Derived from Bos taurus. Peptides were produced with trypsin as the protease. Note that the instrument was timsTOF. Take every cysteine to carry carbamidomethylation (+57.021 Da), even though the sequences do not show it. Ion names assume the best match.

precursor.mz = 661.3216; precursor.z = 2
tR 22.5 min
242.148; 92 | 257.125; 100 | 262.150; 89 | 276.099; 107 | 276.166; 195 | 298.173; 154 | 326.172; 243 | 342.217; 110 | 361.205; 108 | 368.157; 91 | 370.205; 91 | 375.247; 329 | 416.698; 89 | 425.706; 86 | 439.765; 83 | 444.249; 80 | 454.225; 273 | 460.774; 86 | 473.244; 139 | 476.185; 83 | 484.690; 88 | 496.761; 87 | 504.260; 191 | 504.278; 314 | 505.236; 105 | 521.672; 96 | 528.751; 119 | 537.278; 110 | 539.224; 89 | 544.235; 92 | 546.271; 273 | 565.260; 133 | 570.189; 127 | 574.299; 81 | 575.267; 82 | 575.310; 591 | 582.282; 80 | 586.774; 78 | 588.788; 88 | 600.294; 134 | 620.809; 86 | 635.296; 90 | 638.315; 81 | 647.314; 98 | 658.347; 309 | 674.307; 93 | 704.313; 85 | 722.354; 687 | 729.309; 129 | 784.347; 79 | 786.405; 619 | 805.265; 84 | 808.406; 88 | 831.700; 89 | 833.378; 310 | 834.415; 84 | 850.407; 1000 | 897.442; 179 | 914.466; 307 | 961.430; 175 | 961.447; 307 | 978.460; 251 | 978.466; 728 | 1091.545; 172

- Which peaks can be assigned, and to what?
  276.166 -> y2 +TR | 504.278 -> y4 +EV | 575.310 -> y5 +A | 722.354 -> y6 +M[Oxidation] | 850.407 -> y7 +Q | 425.706 -> y7 2+ | 978.466 -> y8 +Q | 1091.545 -> y9 +L | 546.271 -> y9 2+ | 600.294 -> b5 | 658.347 -> y6-CH4SO | 786.405 -> y7-CH4SO | 833.378 -> y7-NH3 | 416.698 -> y7-H2O 2+ | 914.466 -> y8-CH4SO | 961.447 -> y8-NH3 | 537.278 -> y9-H2O 2+ | 326.172 -> b3-H2O | 454.225 -> b4-H2O | 582.282 -> b5-H2O | 729.309 -> b6-H2O | 242.148 -> internal LQ | 257.125 -> internal QQ | 276.099 -> internal QM[Oxidation] | 370.205 -> internal LQQ

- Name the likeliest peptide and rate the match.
  ETLQQM[Oxidation]AEVTR
Estimated confidence: 99%

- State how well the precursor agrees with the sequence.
  The computed m/z is 661.3245; the error is therefore -4.3 ppm.